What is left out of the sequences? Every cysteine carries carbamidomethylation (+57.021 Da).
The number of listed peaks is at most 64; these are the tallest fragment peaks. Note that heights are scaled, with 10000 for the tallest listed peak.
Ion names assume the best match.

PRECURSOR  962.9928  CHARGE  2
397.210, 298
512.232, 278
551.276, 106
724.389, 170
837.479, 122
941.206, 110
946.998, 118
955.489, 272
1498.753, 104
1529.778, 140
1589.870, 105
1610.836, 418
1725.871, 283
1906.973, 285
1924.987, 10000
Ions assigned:
397.210 y3
512.232 y4
724.389 y6
837.479 y7
1610.836 y14
1924.987 parent
Peptide: SLNLNTNHGHILVDYSK
Match confidence: fairly confident, 90%
Modifications: none | Elemental formula: C84H133N25O27 | Error: -4.8 ppm | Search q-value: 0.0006 | Observed mass: 1923.971 Da

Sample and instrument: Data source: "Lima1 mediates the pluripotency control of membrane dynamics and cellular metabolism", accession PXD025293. Organism: Mus musculus. Sample details: treatment: proximity-dependent biotinylation of Lima1 interactors; extract: anti-biotin antibody enrichment of biotinylated peptides. For digestion, trypsin was used. MS/MS acquired on timsTOF Pro. The peak lists were processed by MaxQuant, which moves fragments of known charge to their 1+ m/z.